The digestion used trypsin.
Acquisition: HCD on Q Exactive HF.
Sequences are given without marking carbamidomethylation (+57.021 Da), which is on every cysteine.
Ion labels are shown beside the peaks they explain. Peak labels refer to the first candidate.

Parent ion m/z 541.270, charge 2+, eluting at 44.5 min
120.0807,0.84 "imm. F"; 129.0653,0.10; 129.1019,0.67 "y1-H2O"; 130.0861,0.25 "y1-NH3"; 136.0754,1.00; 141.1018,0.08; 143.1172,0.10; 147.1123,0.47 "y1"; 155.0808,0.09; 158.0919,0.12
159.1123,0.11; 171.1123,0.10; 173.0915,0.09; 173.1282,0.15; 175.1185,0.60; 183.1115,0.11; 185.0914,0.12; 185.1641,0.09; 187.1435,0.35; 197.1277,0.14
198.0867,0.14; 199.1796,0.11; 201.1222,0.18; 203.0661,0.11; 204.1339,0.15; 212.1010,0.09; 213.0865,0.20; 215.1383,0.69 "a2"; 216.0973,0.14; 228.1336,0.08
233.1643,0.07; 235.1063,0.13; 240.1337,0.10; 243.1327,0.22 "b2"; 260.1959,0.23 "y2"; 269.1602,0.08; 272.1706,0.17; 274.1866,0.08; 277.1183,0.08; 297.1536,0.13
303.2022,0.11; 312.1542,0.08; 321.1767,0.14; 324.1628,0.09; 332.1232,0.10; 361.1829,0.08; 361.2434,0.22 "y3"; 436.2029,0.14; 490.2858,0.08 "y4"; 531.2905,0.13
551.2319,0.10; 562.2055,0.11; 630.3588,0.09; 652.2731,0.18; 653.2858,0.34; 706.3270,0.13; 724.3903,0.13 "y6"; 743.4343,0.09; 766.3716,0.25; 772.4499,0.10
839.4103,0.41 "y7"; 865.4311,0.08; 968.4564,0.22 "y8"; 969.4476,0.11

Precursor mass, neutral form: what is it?
Taking the proton mass 1.00728 off the m/z and then multiplying by 2 gives 1080.525 Da.

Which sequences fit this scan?
#1 LEDSFETLK (0.99)

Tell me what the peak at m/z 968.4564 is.
You are looking at y8 at m/z 968.4564, which corresponds to the last 8 residues (EDSFETLK), charge 1+.

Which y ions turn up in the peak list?
y1, y2, y3, y4, y6, y7 and y8.

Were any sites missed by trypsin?
It has none.